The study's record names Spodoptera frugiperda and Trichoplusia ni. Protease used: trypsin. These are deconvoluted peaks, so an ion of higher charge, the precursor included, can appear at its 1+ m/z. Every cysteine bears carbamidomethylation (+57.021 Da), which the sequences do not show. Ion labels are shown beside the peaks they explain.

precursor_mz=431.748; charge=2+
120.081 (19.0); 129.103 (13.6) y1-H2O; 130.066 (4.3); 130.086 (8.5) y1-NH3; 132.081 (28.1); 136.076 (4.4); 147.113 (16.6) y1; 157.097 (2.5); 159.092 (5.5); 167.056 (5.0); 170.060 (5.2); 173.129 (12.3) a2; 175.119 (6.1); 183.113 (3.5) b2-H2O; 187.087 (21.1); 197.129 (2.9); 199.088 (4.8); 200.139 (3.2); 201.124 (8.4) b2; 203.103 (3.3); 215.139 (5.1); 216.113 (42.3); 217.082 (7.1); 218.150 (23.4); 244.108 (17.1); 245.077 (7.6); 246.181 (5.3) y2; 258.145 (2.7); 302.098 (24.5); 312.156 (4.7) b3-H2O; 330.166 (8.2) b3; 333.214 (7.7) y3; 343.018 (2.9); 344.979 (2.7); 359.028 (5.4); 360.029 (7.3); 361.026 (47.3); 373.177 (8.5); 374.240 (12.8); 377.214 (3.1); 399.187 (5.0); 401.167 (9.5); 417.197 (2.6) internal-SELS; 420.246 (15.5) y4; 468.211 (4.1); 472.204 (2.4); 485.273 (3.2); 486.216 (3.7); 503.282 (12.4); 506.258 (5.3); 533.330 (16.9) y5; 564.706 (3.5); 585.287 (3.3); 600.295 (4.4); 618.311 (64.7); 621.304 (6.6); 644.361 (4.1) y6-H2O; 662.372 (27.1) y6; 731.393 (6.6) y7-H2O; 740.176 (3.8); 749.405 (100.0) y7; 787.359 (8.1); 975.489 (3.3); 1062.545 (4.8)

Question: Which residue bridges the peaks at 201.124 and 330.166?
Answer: Gap 129.042: glutamate (E), residue mass 129.043.

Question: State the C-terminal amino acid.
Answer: Lysine, symbol K.

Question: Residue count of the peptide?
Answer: It has 8 residues.

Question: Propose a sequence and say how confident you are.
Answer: ISELSSVK
Chance of being right: 0.99

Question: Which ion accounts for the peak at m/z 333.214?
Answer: The identity of the m/z 333.214 peak is y3: the last 3 residues (SVK), charge 1+.

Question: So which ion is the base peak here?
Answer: The signal at m/z 749.405 corresponds to y7, namely the last 7 residues (SELSSVK), charge 1+.

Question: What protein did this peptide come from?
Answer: Golgin subfamily A member 2 (LOC113501252, A0A7E5WBU3, Trichoplusia ni), residues 169 to 176.